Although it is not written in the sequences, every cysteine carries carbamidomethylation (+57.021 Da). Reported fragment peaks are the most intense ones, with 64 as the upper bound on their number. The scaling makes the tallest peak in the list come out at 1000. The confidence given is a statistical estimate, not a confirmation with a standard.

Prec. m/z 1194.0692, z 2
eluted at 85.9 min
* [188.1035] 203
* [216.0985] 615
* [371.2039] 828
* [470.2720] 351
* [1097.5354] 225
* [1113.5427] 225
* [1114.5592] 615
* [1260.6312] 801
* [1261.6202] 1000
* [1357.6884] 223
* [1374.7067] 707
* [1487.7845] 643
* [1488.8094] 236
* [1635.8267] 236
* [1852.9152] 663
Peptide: NTYGTGCFLIFNTGEEIVHSK
Confidence in the match: strong, 90%
Mods: only the fixed ones | Molecular formula: C106H159N27O34S | Calculated monoisotopic mass: 2386.1263 Da | Precursor mass error: -1.0 ppm | Explained intensity: 40% | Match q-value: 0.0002 | Order taken from the database: N1-T2, Y3-I10, N12-I17, H19-K21
What each peak is: 188.1035 [a_2+], 216.0985 [b_2+], 371.2039 [y_3+], 470.2720 [y_4+], 1113.5427 [y_10+], 1260.6312 [y_11+]

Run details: Material from Microbacterium sp. was analysed. Experimental condition: strain: HG3. The enzyme used for digestion was trypsin. Instrument | Q Exactive HF.